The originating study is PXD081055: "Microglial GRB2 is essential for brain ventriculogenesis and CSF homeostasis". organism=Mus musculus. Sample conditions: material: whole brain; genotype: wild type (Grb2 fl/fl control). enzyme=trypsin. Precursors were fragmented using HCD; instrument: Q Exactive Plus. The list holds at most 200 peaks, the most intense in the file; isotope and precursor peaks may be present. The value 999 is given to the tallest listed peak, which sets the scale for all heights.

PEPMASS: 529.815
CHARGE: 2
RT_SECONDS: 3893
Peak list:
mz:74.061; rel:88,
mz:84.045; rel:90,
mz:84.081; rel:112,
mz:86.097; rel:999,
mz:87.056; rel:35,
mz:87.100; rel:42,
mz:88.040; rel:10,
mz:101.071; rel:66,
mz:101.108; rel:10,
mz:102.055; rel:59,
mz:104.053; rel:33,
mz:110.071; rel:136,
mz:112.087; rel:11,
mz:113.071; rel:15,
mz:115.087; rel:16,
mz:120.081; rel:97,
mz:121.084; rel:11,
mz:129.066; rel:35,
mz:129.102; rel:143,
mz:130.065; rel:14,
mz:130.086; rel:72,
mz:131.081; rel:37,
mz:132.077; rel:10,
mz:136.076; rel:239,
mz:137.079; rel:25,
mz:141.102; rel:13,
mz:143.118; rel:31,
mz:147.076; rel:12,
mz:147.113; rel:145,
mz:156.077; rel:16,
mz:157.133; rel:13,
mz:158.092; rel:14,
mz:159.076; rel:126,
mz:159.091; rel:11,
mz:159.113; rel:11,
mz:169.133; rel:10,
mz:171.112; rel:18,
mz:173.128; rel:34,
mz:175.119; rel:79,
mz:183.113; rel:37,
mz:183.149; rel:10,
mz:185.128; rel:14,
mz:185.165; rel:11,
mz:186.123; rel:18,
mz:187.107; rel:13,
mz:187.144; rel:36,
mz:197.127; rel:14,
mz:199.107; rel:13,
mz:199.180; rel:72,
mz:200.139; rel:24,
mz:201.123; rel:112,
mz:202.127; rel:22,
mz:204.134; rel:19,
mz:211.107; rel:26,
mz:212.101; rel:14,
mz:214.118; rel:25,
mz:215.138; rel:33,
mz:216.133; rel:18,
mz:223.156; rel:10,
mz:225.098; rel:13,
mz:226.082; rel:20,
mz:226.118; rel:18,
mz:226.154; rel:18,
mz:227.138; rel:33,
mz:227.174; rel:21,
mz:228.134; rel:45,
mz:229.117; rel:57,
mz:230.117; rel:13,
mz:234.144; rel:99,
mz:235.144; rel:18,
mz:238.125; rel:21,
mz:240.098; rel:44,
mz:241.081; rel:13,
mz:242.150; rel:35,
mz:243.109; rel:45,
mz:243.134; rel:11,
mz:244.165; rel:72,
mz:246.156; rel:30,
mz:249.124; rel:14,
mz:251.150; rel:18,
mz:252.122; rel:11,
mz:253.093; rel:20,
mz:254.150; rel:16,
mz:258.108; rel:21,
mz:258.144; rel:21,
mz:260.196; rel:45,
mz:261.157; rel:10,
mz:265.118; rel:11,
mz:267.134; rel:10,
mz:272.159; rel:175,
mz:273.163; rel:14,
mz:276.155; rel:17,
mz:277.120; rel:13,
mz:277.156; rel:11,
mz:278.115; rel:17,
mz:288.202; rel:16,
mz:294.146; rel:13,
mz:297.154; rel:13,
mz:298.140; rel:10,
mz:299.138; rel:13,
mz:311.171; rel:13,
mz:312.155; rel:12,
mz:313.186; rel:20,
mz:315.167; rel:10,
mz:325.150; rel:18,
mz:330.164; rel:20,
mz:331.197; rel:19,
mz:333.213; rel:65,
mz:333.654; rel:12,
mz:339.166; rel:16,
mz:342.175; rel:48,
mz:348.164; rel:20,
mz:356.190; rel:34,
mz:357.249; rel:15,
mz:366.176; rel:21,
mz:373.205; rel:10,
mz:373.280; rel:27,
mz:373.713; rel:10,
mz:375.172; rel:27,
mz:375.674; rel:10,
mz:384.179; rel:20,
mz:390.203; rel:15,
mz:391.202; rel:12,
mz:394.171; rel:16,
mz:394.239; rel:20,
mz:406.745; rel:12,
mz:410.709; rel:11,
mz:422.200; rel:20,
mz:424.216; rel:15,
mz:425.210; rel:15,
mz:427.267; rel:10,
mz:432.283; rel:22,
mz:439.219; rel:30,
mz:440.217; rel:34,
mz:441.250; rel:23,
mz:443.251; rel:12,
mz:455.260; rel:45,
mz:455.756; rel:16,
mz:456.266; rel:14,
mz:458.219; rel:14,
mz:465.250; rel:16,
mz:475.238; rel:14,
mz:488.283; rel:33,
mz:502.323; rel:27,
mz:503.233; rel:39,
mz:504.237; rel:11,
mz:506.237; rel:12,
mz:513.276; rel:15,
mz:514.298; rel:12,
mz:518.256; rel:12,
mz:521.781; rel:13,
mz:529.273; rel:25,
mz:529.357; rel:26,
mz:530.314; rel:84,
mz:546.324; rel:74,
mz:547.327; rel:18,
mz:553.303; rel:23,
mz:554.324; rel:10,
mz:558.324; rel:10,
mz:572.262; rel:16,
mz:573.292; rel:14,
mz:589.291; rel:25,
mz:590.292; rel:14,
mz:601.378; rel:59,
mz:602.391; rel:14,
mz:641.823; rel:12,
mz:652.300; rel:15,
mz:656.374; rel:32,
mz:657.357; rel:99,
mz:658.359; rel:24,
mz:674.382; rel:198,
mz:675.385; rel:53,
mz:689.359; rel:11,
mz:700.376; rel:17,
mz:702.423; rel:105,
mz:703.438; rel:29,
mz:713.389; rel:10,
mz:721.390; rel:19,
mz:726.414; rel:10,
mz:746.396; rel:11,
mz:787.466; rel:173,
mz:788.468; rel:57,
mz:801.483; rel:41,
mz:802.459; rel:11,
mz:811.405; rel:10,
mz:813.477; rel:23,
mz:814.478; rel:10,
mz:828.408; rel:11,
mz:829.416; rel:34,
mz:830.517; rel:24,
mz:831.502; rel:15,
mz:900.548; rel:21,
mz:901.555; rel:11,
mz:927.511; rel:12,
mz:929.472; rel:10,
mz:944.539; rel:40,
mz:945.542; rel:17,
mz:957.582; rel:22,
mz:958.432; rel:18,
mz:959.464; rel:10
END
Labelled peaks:
m/z 147.11: y_1
m/z 234.14: y_2
m/z 333.21: y_3
m/z 432.28: y_4
m/z 546.32: y_5
m/z 674.38: y_6
m/z 787.47: y_7
m/z 394.24: y_7²⁺
m/z 900.55: y_8
m/z 159.08: b_2
m/z 272.16: b_3
m/z 726.41: b_7
m/z 129.10: y_1-H2O
m/z 130.09: y_1-NH3
m/z 216.13: y_2-H2O
m/z 656.37: y_6-H2O
m/z 657.36: y_6-NH3
m/z 254.15: b_3-H2O
m/z 74.06: a_1
m/z 131.08: a_2
m/z 244.17: a_3
m/z 143.12: int(GL-CO)
m/z 159.11: int(VS-CO)
m/z 171.11: int(GL)
m/z 186.12: int(NV-CO)
m/z 187.11: int(VS)
m/z 199.18: int(LI-CO)
m/z 214.12: int(NV)
m/z 227.17: int(LI)
m/z 242.15: int(IQ)
m/z 243.11: int(QN)
m/z 313.19: int(NVV)
m/z 342.18: int(QNV)
m/z 455.26: int(IQNV)
m/z 84.05: imm. Q-NH3
m/z 84.08: imm. K-NH3
m/z 86.10: imm. L/I
m/z 87.06: imm. N
m/z 101.07: imm. Q
m/z 101.11: imm. K
m/z 87.10: imm. L/I+i
m/z 273.16: b_3+i
m/z 456.27: int(IQNV)+i
m/z 547.33: y_5+i
m/z 658.36: y_6-NH3+i
m/z 675.39: y_6+i
m/z 788.47: y_7+i
m/z 901.56: y_8+i
Possible sequences:
- TGLIQNVVSK (prob. 99%)
Chemical formula: C46H83N13O15
Calculated monoisotopic mass: 1057.6132 Da
Share of listed intensity explained: 50%
Bonds covered: 8 of 9
Organism: Mus musculus
Likely also present: INQTVEILK (2+, m/z 529.32): b_2 228.13, y_2 260.20, b_3 356.19, y_3 373.28, y_4 502.32, y_8 944.54